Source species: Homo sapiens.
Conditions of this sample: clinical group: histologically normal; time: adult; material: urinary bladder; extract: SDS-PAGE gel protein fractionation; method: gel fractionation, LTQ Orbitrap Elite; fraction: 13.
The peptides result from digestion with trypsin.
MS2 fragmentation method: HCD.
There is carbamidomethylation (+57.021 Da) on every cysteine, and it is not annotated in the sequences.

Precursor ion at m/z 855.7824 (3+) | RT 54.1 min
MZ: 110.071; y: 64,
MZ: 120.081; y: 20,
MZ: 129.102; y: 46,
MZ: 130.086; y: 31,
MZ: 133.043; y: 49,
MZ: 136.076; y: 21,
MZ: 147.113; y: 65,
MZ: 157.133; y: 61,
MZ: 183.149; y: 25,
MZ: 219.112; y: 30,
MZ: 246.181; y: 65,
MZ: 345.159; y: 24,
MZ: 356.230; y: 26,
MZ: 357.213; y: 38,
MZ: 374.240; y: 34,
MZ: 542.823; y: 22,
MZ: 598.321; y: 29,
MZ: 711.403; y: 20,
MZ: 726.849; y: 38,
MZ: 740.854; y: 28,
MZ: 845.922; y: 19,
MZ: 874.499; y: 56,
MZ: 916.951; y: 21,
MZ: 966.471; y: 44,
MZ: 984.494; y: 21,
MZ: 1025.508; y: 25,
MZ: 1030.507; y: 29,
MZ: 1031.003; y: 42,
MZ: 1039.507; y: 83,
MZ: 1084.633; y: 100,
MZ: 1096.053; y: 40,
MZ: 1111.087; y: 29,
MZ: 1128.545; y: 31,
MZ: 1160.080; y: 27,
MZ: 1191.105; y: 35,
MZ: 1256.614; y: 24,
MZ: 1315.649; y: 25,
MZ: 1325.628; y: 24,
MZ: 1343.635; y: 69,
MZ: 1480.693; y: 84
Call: ALCAEADRLQQSHPLSATQIQVK selected as M+1 0.90
Mods: only the fixed ones | Calculated mass: 2563.3177 Da | Bond coverage: 10 of 22 | Taxon: Homo sapiens | Precursor neutral mass: 2564.325 Da (M+1 peak) | Residues whose order the peaks leave open: A1-C3, A4-Q10, P14-L15, S16-Q19
Marked peaks:
  110.07 imm H
  129.10 y1-H2O
  130.09 y1-NH3
  133.04 imm C(cam)
  147.11 y1
  157.13 a2
  246.18 y2
  345.16 b3
  356.23 y3-H2O
  357.21 y3-NH3
  374.24 y3
  542.82 y10++
  598.32 internal-PLSATQ
  740.85 b13++
  845.92 b15++
  874.50 y8
  966.47 b18-H2O++
  1030.51 b19-H2O++
  1031.00 b19-NH3++
  1039.51 b19++
  1084.63 y10
  1096.05 b20++
  1128.55 b10
  1160.08 b21++
  1256.61 b11
  1315.65 a12
  1325.63 b12-H2O
  1343.64 b12
  1480.69 b13